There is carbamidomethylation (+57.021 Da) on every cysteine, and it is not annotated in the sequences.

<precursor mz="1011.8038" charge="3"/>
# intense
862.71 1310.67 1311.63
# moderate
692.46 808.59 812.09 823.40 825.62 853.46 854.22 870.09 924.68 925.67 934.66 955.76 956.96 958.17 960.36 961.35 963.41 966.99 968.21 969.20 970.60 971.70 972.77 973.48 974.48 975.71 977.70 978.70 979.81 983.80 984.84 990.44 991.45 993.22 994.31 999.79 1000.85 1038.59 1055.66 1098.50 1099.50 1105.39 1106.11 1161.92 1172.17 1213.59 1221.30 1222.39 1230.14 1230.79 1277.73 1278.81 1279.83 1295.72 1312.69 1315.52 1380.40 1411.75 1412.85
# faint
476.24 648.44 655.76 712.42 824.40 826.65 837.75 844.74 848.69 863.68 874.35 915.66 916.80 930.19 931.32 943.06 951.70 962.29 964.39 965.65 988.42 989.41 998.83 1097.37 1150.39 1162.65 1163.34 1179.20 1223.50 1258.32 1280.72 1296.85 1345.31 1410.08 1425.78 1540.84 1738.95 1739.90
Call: SQEMVHLVNKEPTETPDQFMTADETR
Confidence in the match: high, 99%
Alternative assignments: n/a
Modified residues: none
Elemental formula: C127H201N35O47S2
Monoisotopic mass: 3032.3856 Da
Share of listed intensity explained: 49%
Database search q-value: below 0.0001
Species: Rattus norvegicus
Observed mass: 3032.390 Da
Peaks accounted for: y6 at 692.46 | y7 at 823.40 | y8 at 970.60 | y9 at 1098.50 | y10 at 1213.59 | y11 at 1310.67 | y12 at 1411.75 | y13 at 1540.84 | y15 at 1738.95 | y15++ at 870.09 | y16++ at 934.66 | y17++ at 998.83 | y18++ at 1055.66 | y19++ at 1105.39 | y20++ at 1161.92 | y21++ at 1230.14 | y22++ at 1279.83 | y23++ at 1345.31 | y24++ at 1410.08 | b4 at 476.24 | b6 at 712.42 | b7 at 825.62 | b8 at 924.68 | b9 at 1038.59 | b11 at 1295.72 | b11++ at 648.44 | b14++ at 812.09 | b15++ at 862.71 | b19++ at 1106.11 | b23++ at 1315.52 | b11-H2O at 1277.73 | b20-H2O++ at 1162.65 | b7 isotope at 826.65 | b8 isotope at 925.67 | y8 isotope at 971.70 | y9 isotope at 1099.50 | b11-H2O isotope at 1278.81 | b11 isotope at 1296.85 | y11 isotope at 1311.63 | y12 isotope at 1412.85 | y15 isotope at 1739.90

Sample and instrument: The analysed material came from Rattus norvegicus. Conditions of this sample: material: neonatal rat cardiomyocytes, membrane protein fraction. The enzyme used for digestion was trypsin. Recorded on Orbitrap Fusion Lumos. Fragments were measured at unit resolution, so match them within 0.5 m/z.